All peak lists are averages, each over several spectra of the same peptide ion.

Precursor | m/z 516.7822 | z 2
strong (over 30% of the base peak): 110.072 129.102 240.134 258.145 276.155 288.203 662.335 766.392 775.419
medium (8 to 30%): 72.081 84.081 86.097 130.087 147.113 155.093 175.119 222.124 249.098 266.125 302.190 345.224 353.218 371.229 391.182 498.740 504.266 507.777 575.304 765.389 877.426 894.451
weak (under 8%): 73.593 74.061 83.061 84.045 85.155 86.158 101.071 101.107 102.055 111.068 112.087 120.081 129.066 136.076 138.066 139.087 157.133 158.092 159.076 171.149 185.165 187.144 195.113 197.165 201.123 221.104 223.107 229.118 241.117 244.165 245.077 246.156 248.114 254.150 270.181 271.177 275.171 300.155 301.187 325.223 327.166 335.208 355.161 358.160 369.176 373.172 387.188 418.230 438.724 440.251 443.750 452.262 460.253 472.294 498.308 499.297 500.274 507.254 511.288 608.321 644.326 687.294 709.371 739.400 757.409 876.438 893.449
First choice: EKISALDEK
Probability correct: 99%
PTMs: none; Theoretical neutral mass: 1031.5499 Da; Matched intensity: 51%; Backbone bonds with an ion: 8 of 8; From protein: Bifunctional chorismate mutase/prephenate dehydratase (pheA, P0A9J8); Protein positions: 12-20; Order not fixed by the main ion series: none
Explained peaks:
m/z 84.045: immonium E-H2O
m/z 84.081: immonium K-NH3
m/z 86.097: immonium L/I
m/z 101.107: immonium K
m/z 102.055: a1+
m/z 129.102: y1-H2O+
m/z 130.087: y1-NH3+
m/z 147.113: y1+
m/z 240.134: b2-H2O+
m/z 241.117: b2-NH3+
m/z 258.145: b2+
m/z 276.155: y2+
m/z 300.155: ALD internal
m/z 353.218: b3-H2O+
m/z 358.160: LDE internal
m/z 371.229: b3+
m/z 373.172: y3-H2O+
m/z 387.188: SALD internal
m/z 391.182: y3+
m/z 440.251: b4-H2O+
m/z 443.750: y8-NH3++
m/z 452.262: y8++
m/z 504.266: y4+
m/z 507.777: p-H2O++
m/z 511.288: b5-H2O+
m/z 575.304: y5+
m/z 644.326: y6-H2O+
m/z 662.335: y6+
m/z 739.400: b7-H2O+
m/z 757.409: b7+
m/z 775.419: y7+

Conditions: Species: Escherichia coli. Fragmentation method: HCD.